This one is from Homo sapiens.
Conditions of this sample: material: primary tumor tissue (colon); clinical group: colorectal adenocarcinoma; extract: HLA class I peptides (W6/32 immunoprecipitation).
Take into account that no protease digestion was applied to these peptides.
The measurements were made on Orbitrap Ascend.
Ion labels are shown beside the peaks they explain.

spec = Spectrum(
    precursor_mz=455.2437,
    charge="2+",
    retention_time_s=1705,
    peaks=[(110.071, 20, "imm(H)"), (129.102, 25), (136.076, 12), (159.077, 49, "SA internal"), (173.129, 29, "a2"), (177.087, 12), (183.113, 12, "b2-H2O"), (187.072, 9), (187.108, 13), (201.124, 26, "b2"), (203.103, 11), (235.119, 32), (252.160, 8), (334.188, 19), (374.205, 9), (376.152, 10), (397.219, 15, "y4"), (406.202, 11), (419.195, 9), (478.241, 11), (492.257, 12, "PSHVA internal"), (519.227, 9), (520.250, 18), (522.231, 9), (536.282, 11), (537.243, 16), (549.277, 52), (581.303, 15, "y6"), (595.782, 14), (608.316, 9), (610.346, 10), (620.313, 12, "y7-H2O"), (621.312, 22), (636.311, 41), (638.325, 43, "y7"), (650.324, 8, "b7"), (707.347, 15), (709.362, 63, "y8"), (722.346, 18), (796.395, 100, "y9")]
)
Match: ISAGPSHVAA
ID confidence: high, 99%
PTMs: none
Molecular formula: C39H64N12O13
Calculated mass: 908.4716 Da
Explained intensity: 48%
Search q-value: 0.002
Order not shown by the fragments: P5-S6, V8-A10